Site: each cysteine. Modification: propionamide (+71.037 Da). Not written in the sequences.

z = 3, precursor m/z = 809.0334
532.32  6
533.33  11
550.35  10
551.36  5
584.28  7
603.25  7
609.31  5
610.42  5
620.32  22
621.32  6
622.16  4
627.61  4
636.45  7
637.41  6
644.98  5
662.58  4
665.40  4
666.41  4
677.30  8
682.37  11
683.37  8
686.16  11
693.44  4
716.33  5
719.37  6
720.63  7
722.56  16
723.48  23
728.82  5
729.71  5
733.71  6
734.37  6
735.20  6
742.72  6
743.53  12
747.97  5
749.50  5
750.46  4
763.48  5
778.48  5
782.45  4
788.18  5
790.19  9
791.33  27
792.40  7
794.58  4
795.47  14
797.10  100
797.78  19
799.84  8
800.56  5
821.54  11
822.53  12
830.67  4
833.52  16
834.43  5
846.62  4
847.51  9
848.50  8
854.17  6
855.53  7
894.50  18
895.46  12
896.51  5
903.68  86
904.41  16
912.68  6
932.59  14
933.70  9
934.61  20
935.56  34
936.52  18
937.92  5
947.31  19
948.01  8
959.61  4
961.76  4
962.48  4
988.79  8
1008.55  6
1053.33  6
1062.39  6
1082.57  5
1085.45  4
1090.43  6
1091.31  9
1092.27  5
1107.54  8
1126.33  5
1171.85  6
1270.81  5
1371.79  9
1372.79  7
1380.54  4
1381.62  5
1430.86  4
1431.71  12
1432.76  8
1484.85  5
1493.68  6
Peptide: INEDMLMDESSDIVNVSTEQR
Match probability: 99%
Mods: none
Calculated monoisotopic mass: 2424.0785 Da
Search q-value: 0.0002
Order not fixed by the main ion series: I1-L6, E9-D12, T18-R21
Explained peaks: {"533.33": "y4", "620.32": "y5", "621.32": "y5 13C", "716.33": "b6", "719.37": "y6", "723.48": "y13-H2O++", "790.19": "y14++", "797.10": "b14++", "833.52": "y7", "834.43": "y7 13C", "847.51": "b7", "855.53": "y15++", "894.50": "b16-H2O++", "903.68": "b16++", "932.59": "y8", "933.70": "y8 13C", "947.31": "b17++", "962.48": "b8", "1091.31": "b9 or y19-NH3++", "1380.54": "b12", "1493.68": "b13"}

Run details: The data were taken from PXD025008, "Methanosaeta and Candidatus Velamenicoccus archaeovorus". Recorded for this sample: run type: fraction series; organism: Methanosaeta and Candidatus Velamenicoccus archaeovorus (enrichment culture); material: cells; medium: methanogenic medium with limonene as carbon source; extract: 10 000 S pellet (10kS cells); fraction: gel slice 02. Digestion enzyme: trypsin. Note that the data were acquired on LTQ Orbitrap Velos with CID fragmentation. Low-resolution MS/MS; allow 0.5 m/z on fragment masses.